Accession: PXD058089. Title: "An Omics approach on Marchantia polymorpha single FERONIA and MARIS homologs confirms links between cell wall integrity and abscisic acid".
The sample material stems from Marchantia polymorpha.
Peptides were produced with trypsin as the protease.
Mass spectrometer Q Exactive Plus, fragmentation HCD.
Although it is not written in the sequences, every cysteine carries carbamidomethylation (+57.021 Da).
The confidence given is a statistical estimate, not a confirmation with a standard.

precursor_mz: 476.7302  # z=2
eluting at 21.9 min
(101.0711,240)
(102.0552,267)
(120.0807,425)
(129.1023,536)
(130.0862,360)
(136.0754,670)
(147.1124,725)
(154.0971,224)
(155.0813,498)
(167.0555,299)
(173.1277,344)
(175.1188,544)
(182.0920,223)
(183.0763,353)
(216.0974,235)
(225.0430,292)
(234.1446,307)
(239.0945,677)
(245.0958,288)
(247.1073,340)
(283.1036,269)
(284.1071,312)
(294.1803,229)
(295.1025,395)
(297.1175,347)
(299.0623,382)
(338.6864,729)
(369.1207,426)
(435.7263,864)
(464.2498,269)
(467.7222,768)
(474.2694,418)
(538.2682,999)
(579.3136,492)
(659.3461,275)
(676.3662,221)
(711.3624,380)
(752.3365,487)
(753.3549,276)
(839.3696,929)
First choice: QANTPM(ox)FK, probability 0.99
Elemental formula: C41H65N11O13S | Monoisotopic mass: 951.4484 Da | Precursor mass error: -2.7 ppm | Organism: Marchantia polymorpha | Order not fixed by the main ion series: Q1-A2, N3-T4, P5-M6
Peak labels: [(147.1124, "y1"), (294.1803, "y2"), (538.2682, "y4"), (753.3549, "y6"), (129.1023, "y1-H2O"), (130.0862, "y1-NH3"), (474.2694, "y4-CH4SO"), (182.0920, "b2-H2O"), (183.0763, "b2-NH3"), (297.1175, "b3-NH3"), (101.0711, "a1"), (467.7222, "parent-H2O++"), (120.0807, "immonium F")]